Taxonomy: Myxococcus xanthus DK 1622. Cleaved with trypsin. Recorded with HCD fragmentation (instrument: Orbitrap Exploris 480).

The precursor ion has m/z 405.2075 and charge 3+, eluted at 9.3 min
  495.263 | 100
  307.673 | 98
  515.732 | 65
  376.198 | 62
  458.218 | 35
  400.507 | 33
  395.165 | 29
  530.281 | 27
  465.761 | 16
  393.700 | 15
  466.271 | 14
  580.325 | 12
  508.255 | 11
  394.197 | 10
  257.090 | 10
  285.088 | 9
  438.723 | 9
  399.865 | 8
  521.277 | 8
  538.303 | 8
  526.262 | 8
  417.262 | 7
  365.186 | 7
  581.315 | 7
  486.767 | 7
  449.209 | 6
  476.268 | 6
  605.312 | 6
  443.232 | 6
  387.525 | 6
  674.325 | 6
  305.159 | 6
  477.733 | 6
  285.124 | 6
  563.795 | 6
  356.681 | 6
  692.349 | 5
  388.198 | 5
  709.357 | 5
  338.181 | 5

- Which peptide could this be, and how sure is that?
  SHLRDEAMVR [confident]

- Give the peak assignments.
  476.268 is y4, 605.312 is y5, 438.723 is y7(2+), 495.263 is y8(2+), 563.795 is y9(2+), 376.198 is y9(3+), 338.181 is b3, 305.159 is b5(2+), 388.198 is y3-17